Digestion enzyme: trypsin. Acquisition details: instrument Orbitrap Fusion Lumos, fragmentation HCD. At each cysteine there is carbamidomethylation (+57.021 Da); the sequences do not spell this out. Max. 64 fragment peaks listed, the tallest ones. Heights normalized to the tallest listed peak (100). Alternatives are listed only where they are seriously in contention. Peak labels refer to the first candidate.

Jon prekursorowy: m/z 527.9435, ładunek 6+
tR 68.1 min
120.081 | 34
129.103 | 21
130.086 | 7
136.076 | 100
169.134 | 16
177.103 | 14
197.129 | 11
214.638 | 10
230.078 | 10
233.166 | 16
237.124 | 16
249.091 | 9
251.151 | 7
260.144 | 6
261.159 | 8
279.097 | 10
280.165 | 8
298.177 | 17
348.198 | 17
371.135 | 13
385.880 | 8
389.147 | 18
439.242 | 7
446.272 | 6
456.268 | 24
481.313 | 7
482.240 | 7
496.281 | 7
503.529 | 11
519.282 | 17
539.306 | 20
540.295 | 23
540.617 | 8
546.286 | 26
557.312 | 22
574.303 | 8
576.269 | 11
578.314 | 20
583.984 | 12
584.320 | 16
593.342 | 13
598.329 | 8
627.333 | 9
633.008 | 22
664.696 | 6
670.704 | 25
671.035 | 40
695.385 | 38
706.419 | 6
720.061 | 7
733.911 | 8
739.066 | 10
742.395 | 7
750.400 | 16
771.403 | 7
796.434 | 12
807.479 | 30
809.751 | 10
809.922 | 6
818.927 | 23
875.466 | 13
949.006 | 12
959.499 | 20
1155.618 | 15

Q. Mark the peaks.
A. 598.329 (y5); 695.385 (y6 +P); 348.198 (y6++); 796.434 (y7 +T); 959.499 (y8 +Y); 1155.618 (y10 +PV); 578.314 (y10++); 385.880 (y10+++); 750.400 (y13++ +TDK); 818.927 (y14++ +H); 546.286 (y14+++); 875.466 (y15++ +I); 583.984 (y15+++); 949.006 (y16++ +F); 633.008 (y16+++); 670.704 (y17+++ +L); 260.144 (b2 +KM); 456.268 (b4 +PV); 557.312 (b5 +T); 129.103 (y1-H2O); 130.086 (y1-NH3); 809.922 (y14-H2O++); 439.242 (b4-NH3); 539.306 (b5-H2O); 540.295 (b5-NH3); 169.134 (PV-CO internal); 197.129 (PV internal); 230.078 (DN internal); 233.166 (FL-CO internal); 251.151 (IH internal); 261.159 (FL internal); 279.097 (YD internal); 280.165 (PVT-H2O internal); 298.177 (PVT internal); 482.240 (HTDK internal); 576.269 (PVTYD internal); 120.081 (F immonium); 136.076 (Y immonium); 584.320 (y15+++ iso1); 671.035 (y17+++ iso1)

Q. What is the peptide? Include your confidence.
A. KMPVTYDNGFLFIHTDKPVYTPHQSVK
Match probability: 0.99

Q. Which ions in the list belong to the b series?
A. b2, b4 and b5.